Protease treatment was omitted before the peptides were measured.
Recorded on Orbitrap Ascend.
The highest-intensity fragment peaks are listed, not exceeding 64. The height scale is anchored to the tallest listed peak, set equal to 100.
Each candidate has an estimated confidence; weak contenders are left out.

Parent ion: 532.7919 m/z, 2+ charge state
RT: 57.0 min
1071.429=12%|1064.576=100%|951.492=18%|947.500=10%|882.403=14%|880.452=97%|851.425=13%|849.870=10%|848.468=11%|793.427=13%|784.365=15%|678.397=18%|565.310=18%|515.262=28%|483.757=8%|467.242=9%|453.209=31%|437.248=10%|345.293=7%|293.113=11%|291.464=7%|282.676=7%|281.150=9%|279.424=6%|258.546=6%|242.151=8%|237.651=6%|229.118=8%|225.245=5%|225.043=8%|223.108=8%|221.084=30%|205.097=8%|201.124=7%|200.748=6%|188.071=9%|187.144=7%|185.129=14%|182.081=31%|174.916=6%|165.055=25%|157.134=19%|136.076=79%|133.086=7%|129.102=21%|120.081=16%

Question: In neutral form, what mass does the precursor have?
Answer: The neutral mass is 1063.569 Da, from (m/z − 1.00728) × 2.

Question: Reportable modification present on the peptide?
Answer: No, there is none to report.

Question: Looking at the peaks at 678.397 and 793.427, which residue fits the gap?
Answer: Observed 115.030, residue mass 115.027, matched to aspartate (D).

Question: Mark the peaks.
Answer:
182.08 → y1 +Y
281.15 → y2 +V
437.25 → y3 +R
565.31 → y4 +Q
678.40 → y5 +L
793.43 → y6 +D
880.45 → y7 +S
951.49 → y8 +A
185.13 → b2 +LA
467.24 → y8-H2O++
157.13 → a2
1064.58 → precursor
201.12 → int DL-CO
229.12 → int DL
242.15 → int LQ
136.08 → imm. Y

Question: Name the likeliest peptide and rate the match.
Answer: LASDLQRVY, 99%

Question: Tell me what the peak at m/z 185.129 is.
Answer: You are looking at b2 at m/z 185.129, which corresponds to the first 2 residues (LA), charge 1+.

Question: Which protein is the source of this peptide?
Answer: Nuclear valosin-containing protein-like (NVL, O15381), residues 35 to 43.